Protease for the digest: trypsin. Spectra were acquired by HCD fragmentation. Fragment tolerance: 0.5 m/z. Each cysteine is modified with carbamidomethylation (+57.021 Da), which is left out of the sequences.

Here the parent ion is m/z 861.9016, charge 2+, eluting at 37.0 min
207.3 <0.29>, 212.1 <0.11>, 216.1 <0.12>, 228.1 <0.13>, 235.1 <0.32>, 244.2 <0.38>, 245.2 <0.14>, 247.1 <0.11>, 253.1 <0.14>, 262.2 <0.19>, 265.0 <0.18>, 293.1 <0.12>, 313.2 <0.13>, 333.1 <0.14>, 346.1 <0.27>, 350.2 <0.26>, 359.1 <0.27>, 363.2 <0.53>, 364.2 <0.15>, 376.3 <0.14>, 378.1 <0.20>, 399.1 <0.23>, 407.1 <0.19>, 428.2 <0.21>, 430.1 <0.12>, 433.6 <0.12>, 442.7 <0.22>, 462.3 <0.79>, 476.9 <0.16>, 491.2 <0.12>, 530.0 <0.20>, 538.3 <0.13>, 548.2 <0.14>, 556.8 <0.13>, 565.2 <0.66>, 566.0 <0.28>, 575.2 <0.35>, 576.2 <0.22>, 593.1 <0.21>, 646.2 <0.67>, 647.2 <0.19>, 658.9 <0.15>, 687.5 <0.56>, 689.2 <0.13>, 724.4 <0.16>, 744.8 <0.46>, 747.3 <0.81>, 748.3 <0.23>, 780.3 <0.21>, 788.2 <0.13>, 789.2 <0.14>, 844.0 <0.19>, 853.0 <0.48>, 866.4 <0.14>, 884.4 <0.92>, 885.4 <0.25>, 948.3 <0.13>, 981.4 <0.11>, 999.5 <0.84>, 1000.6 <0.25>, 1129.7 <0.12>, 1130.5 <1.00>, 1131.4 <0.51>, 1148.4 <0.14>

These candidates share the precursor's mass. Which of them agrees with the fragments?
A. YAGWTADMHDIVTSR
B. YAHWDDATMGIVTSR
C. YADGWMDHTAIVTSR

Best fit: C
Matched b and y fragment ions: 8 for A, 10 for B and 21 for C.

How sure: secure, 99%
Ions assigned:
* 1130.5 = y10
* 884.4 = y8
* 999.5 = y9
* 747.3 = y7
* 462.3 = y4
* 646.2 = y6
* 687.5 = y12++
* 363.2 = y3
* 1131.4 = y10 iso1
* 853.0 = prec-H2O++
* 744.8 = y13++
* 575.2 = y5
* 235.1 = b2
* 346.1 = y3-NH3
* 350.2 = b3
* 1000.6 = y9 iso1
* 885.4 = y8 iso1
* 748.3 = y7 iso1
* 442.7 = y8++
* 593.1 = b5
* 780.3 = y14++
* 262.2 = y2
* 407.1 = b4
* 647.2 = y6 iso1
* 724.4 = b6
* 658.9 = y11++
* 364.2 = y3 iso1
* 1148.4 = b10
* 866.4 = y8-H2O
* 981.4 = y9-H2O